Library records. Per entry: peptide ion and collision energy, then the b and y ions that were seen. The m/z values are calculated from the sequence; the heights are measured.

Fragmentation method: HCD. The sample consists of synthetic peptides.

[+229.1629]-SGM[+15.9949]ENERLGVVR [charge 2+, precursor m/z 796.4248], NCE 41
<peaks>
175.119,1.00 <y1>
274.187,0.08 <y2>
317.202,0.20 <b1>
350.235,0.06 <y6++>
373.256,0.04 <y3>
374.224,0.15 <b2>
414.756,0.01 <y7++>
430.277,0.16 <y4>
471.778,0.11 <y8++>
521.259,0.02 <b3>
536.299,0.12 <y9++>
543.361,0.34 <y5>
699.462,0.16 <y6>
828.505,0.04 <y7>
893.387,0.02 <b6>
942.548,0.11 <y8>
1071.591,0.08 <y9>
1218.626,0.04 <y10>
1318.662,0.02 <b10>
</peaks>

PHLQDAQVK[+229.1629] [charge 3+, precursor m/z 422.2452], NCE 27
<peaks>
235.119,0.14 <b2>
238.176,0.06 <y2++>
238.634,0.02 <b4++>
296.148,0.21 <b5++>
331.666,0.12 <b6++>
348.203,0.04 <b3>
376.276,1.00 <y1>
395.696,0.03 <b7++>
475.344,0.72 <y2>
476.262,0.08 <b4>
591.289,0.31 <b5>
603.403,0.12 <y3>
662.326,0.24 <b6>
790.384,0.18 <b7>
</peaks>

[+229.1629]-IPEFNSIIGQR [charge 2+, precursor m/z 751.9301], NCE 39
<peaks>
175.119,0.17 <y1>
303.178,0.02 <y2>
343.254,0.83 <b1>
360.199,0.06 <y3>
473.283,0.06 <y4>
569.350,0.08 <b3>
580.807,0.02 <y10++>
586.367,0.03 <y5>
673.399,0.05 <y6>
716.418,0.03 <b4>
787.442,0.05 <y7>
830.461,0.03 <b5>
917.493,0.10 <b6>
934.510,0.13 <y8>
1030.577,0.05 <b7>
1063.553,0.05 <y9>
1160.606,1.00 <y10>
1328.741,0.03 <b10>
</peaks>

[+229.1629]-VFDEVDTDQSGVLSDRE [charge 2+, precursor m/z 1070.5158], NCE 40
<peaks>
304.162,1.00 <y2>
329.239,0.79 <b1>
419.188,0.06 <y3>
476.307,0.22 <b2>
506.221,0.11 <y4>
591.334,0.92 <b3>
619.305,0.10 <y5>
718.373,0.04 <y6>
720.377,0.51 <b4>
775.394,0.09 <y7>
819.445,0.20 <b5>
862.427,0.11 <y8>
934.472,0.30 <b6>
990.485,0.49 <y9>
1035.520,0.05 <b7>
1105.512,0.04 <y10>
1150.547,0.18 <b8>
1206.560,0.22 <y11>
1278.605,0.01 <b9>
1321.587,0.04 <y12>
1420.655,0.05 <y13>
1422.659,0.02 <b11>
1549.698,0.03 <y14>
</peaks>

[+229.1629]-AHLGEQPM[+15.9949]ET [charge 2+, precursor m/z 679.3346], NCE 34
<peaks>
120.066,0.02 <y1>
249.108,0.02 <y2>
301.207,0.12 <b1>
369.211,0.14 <b5++>
396.144,0.10 <y3>
433.240,1.00 <b6++>
438.266,0.37 <b2>
481.766,0.28 <b7++>
493.196,0.67 <y4>
551.350,0.21 <b3>
555.284,0.19 <b8++>
608.372,0.09 <b4>
619.805,0.07 <b9++>
737.414,0.30 <b5>
865.473,0.63 <b6>
</peaks>